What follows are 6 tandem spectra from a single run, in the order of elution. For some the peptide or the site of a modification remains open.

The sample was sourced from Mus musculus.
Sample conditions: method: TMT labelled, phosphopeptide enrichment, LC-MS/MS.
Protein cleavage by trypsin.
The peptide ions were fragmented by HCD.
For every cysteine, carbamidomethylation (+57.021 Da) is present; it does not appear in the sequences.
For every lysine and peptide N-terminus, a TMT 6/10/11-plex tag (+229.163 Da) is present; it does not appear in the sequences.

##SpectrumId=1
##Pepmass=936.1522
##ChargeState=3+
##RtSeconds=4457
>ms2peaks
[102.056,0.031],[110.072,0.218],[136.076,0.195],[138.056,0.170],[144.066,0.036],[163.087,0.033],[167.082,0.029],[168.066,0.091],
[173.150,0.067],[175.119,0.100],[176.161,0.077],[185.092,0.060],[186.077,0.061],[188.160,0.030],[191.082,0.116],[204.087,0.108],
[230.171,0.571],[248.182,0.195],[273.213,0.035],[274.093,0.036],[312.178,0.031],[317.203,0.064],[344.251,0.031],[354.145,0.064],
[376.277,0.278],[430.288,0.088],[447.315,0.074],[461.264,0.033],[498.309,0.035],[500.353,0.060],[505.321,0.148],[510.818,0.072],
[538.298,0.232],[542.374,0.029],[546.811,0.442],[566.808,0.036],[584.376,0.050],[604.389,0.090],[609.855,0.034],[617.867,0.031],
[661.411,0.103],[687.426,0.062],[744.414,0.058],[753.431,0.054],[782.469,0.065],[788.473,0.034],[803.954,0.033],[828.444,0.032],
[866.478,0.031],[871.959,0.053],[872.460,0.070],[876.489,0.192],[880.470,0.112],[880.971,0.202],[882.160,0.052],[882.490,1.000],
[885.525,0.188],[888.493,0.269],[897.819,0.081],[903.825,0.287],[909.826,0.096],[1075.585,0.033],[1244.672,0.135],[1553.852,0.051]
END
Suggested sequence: RRPGPSPDGLLEEGS[Phospho]PTM[Oxidation]VEK, highly likely
Modifications: phosphorylation on S15 and oxidation on M18
Bonds covered: 5 of 20
Matched peaks: 102.06 is imm(E), 230.17 is cleaved tag, 376.28 is y1, 505.32 is y2, 538.30 is b8-17^2, 542.37 is b2, 546.81 is b8^2, 566.81 is b9-17^2, 604.39 is y3, 687.43 is y4-64, 744.41 is b12-17^2, 788.47 is y5-64, 880.47 is b15-98^2, 880.97 is b15-98^2 iso1, 885.53 is y6-64, 1075.59 is b8-17

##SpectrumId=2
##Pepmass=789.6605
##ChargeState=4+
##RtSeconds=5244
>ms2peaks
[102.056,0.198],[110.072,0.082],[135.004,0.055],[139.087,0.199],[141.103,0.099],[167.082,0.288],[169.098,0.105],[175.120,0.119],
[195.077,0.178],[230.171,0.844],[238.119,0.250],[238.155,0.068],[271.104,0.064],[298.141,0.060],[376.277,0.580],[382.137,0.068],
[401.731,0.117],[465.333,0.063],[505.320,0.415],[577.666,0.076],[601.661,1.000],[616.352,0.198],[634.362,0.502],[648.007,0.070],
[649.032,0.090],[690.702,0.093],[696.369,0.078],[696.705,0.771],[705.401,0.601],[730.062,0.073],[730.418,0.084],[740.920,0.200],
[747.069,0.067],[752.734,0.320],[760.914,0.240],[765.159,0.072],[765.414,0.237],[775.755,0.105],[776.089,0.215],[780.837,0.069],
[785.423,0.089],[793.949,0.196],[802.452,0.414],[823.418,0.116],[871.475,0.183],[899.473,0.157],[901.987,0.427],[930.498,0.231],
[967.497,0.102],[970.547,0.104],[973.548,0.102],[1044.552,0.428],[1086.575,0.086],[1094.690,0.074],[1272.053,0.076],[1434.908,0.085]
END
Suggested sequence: GSGREEEKGVVTNGLDVS[Phospho]PAEEK via the M+1 peak, highly likely
Modifications: phosphorylation on S18
Bonds covered: 7 of 22
Matched peaks: 102.06 is imm(E), 230.17 is cleaved tag, 298.14 is internal PAE, 376.28 is y1, 401.73 is y5^2, 505.32 is y2, 616.35 is y3-18, 634.36 is y3, 696.37 is b16^3, 696.71 is b16^3 iso1, 705.40 is y4, 785.42 is y5-17, 793.95 is b11^2, 802.45 is y5, 871.48 is y6-98, 970.55 is y7-98

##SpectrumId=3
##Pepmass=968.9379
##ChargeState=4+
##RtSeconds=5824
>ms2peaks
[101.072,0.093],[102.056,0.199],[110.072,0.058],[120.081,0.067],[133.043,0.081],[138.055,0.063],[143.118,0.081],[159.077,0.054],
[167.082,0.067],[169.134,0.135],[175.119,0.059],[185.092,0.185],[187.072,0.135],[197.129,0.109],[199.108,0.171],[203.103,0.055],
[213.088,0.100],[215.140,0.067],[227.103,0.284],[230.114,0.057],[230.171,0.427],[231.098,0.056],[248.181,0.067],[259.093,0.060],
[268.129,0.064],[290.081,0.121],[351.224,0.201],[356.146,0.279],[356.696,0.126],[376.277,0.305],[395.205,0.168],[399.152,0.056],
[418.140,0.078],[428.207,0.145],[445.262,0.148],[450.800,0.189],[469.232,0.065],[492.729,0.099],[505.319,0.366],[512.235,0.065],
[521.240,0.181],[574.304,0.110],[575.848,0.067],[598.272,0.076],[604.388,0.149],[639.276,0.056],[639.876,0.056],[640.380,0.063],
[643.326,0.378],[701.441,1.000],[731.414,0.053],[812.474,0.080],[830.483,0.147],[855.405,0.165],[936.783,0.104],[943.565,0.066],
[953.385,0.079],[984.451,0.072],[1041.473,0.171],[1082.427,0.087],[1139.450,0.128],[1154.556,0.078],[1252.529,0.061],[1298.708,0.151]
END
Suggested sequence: GSAES[Phospho]PDEGITTTEGEGECEQTPEELEPVEK, highly likely
Modifications: phosphorylation on S5
Bonds covered: 13 of 30
Matched peaks: 101.07 is imm(Q), 102.06 is imm(E), 133.04 is imm(C(cam)), 159.08 is internal SA, 169.13 is internal PV-28, 185.09 is internal PD-28, 187.07 is internal EG, 197.13 is internal PV, 199.11 is internal TP, 203.10 is internal TT, 213.09 is internal PD, 215.14 is internal IT, 227.10 is internal PE, 230.11 is internal QT, 230.17 is cleaved tag, 231.10 is internal TE, 259.09 is internal EE, 290.08 is internal EC, 351.22 is y4^2, 356.15 is internal PEE, 376.28 is y1, 399.15 is internal PDEG, 418.14 is internal CEQ, 445.26 is b3, 469.23 is internal PEEL, 505.32 is y2, 512.24 is internal PDEGI, 574.30 is b4, 598.27 is internal PEELE, 604.39 is y3, 643.33 is b5-98, 701.44 is y4, 812.47 is y5-18, 830.48 is y5, 855.41 is b7-98, 943.57 is y6, 953.39 is b7, 984.45 is b8-98, 1041.47 is b9-98, 1082.43 is b8, 1139.45 is b9, 1154.56 is b10-98, 1252.53 is b10, 1298.71 is y9

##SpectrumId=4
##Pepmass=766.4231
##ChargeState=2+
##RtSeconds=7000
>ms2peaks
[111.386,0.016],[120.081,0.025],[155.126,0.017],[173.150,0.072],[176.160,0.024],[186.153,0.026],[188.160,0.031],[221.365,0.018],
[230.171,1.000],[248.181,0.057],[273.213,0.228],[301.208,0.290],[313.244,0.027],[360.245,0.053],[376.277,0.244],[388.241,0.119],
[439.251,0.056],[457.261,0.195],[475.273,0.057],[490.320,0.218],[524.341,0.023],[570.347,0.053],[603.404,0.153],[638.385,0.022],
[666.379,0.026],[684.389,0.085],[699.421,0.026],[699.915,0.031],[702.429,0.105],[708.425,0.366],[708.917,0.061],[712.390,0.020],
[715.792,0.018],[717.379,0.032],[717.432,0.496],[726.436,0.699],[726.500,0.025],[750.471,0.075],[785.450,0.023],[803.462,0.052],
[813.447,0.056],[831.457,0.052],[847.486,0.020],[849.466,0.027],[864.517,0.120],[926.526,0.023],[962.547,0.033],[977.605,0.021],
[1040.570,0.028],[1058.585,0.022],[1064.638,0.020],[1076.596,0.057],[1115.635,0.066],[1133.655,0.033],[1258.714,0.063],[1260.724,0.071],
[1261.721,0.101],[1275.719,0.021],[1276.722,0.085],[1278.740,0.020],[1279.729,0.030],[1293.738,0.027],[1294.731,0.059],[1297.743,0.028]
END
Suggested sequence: ASS[Phospho]LNFLNK, highly likely
Modifications: phosphorylation on S3
Bonds covered: 8 of 8
Matched peaks: 120.08 is imm(F), 230.17 is cleaved tag, 273.21 is a1, 301.21 is b1, 360.25 is a2, 376.28 is y1, 388.24 is b2, 457.26 is b3-98, 490.32 is y2, 570.35 is b4-98, 603.40 is y3, 684.39 is b5-98, 717.43 is parent-98^2, 750.47 is y4, 831.46 is b6-98, 847.49 is y5-17, 864.52 is y5, 977.61 is y6, 1058.59 is b8-98, 1133.66 is y8-98

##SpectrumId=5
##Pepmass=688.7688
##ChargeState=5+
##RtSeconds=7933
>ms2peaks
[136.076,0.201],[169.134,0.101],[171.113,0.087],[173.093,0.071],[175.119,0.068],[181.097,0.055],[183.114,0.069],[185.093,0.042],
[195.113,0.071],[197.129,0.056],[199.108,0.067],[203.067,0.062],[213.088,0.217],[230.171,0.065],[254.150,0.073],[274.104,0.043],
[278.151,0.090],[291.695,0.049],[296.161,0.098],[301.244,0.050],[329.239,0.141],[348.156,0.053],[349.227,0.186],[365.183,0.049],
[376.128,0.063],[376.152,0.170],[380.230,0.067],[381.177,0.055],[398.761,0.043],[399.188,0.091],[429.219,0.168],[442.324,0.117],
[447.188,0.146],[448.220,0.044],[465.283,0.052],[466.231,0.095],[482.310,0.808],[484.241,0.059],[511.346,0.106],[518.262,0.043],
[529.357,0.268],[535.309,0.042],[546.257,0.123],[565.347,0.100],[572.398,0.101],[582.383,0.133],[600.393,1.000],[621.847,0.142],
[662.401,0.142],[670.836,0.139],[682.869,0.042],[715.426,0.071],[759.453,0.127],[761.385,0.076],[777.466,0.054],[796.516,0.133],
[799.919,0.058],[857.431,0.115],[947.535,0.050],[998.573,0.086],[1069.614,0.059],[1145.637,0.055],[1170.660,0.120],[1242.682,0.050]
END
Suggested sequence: VISAPVSDATPDYAVVTALPPTSTPPT[Phospho]PPLR, almost certain
Modifications: phosphorylation on T27
Bonds covered: 12 of 30
Matched peaks: 136.08 is imm(Y), 169.13 is internal PV-28, 171.11 is internal AV, 173.09 is internal AT, 175.12 is y1, 181.10 is internal TP-18, 185.09 is internal PD-28, 195.11 is internal PP, 197.13 is internal PV, 199.11 is internal TP, 203.07 is internal SD, 213.09 is internal PD, 230.17 is cleaved tag, 274.10 is internal SDA, 278.15 is internal PPT-18, 296.16 is internal PPT, 301.24 is a1, 329.24 is b1, 376.13 is internal PPT[Phospho], 376.15 is internal PDY, 380.23 is y7-98^2, 399.19 is internal PVSD, 429.22 is y7^2, 442.32 is b2, 447.19 is internal PDYA, 465.28 is y4-17, 482.31 is y4, 484.24 is internal PPTST, 511.35 is b3-18, 529.36 is b3, 546.26 is internal PDYAV, 565.35 is y5-98, 572.40 is a4, 582.38 is b4-18, 600.39 is b4, 621.85 is y12-98^2, 662.40 is y6-98, 670.84 is y12^2, 759.45 is y7-98, 796.52 is b6, 857.43 is y7, 947.54 is y9-98, 998.57 is b8, 1069.61 is b9, 1145.64 is y11-98, 1170.66 is b10, 1242.68 is y12-98

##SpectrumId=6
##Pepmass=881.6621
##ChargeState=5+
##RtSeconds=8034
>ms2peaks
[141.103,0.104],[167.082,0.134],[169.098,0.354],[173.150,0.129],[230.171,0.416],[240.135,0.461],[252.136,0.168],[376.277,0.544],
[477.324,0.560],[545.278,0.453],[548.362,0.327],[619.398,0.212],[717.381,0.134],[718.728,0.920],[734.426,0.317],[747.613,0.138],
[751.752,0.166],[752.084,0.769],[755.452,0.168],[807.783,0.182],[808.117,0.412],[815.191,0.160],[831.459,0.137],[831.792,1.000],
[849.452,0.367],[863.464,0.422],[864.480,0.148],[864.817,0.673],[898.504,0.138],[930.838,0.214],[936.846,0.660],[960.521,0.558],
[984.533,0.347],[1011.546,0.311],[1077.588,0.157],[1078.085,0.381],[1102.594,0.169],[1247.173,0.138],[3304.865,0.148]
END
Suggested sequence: AEDGPAKEEPKQADVPAAVTDAAATT[Phospho]PAAEDAATK, about even; alternatively AEDGPAKEEPKQADVPAAVT[Phospho]DAAATTPAAEDAATK, less likely; alternatively AEDGPAKEEPKQADVPAAVTDAAAT[Phospho]TPAAEDAATK, less likely
The fragments leave the site open.
Matched peaks, taking the likeliest candidate: 230.17 is cleaved tag, 240.14 is internal PAA, 376.28 is y1, 477.32 is y2, 545.28 is b3, 548.36 is y3, 619.40 is y4, 718.73 is b14^3, 734.43 is y5, 751.75 is b15^3, 807.78 is b17^3, 808.12 is b17^3 iso1, 831.46 is b18^3, 863.46 is y6, 864.48 is b19^3, 1077.59 is b14^2, 1078.09 is b14^2 iso1, 1102.59 is y9